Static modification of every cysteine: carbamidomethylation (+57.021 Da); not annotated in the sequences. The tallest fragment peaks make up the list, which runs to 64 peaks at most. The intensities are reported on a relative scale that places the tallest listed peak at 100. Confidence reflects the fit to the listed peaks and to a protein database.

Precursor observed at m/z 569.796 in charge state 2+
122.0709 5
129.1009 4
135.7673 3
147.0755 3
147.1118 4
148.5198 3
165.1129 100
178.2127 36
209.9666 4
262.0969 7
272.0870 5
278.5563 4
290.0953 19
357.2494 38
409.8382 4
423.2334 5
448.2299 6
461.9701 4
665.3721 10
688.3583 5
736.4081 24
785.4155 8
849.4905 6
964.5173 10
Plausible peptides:
1. SSDIAK[GG]TFR (prob. 99%)
PTMs: a diglycine remnant of ubiquitin on K6 | Intensity explained: 26% | Protein match: Plastin-3 (PLS3, P13797) | Location: 86-94 | Species: Homo sapiens | Precursor neutral mass: 1137.577 Da
Identified fragments: 423.2334 y3, 665.3721 y4, 736.4081 y5, 849.4905 y6, 964.5173 y7, 290.0953 b3, 272.0870 b3-H2O, 147.0755 a2

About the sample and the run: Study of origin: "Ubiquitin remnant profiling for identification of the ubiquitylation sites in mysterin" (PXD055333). The sample was obtained from Homo sapiens. Conditions of this sample: strain: HEK293T; material: cells; genotype: mysterin RZ finger mutant (H4509A) overexpression; extract: K-ε-GG ubiquitin remnant peptide enrichment. The digestion used trypsin. How were the spectra acquired? On Orbitrap Fusion Lumos, using HCD.